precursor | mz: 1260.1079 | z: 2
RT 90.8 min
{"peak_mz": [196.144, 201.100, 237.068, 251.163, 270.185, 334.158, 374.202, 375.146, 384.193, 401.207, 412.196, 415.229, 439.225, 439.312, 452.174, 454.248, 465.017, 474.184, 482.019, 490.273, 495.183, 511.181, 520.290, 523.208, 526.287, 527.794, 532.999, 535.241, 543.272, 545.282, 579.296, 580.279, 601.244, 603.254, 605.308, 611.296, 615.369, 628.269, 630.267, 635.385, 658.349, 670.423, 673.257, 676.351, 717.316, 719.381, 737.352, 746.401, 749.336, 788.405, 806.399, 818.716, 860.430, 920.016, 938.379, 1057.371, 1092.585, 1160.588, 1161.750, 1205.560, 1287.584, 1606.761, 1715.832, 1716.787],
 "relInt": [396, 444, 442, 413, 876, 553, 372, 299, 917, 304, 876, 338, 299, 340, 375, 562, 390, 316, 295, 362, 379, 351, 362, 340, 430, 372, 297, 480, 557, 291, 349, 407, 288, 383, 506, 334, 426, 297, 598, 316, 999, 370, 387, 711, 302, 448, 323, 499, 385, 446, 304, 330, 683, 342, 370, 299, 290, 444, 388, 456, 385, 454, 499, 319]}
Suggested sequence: LASFWAQPQDAFSPEVSPEVWK
Estimated probability: 0.60
Measured neutral mass: 2518.201 Da
Annotated peaks: y(5) at 658.349; y(15) at 1715.832; b(5) at 605.308; b(6) at 676.351; y(3)-17 at 415.229; y(13)-17^2 at 737.352

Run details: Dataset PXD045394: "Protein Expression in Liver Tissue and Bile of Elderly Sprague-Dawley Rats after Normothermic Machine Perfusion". The sample comes from Rattus norvegicus. The sample: strain: Sprague-Dawley; material: liver tissue. The digestion used trypsin. The data come from impact II.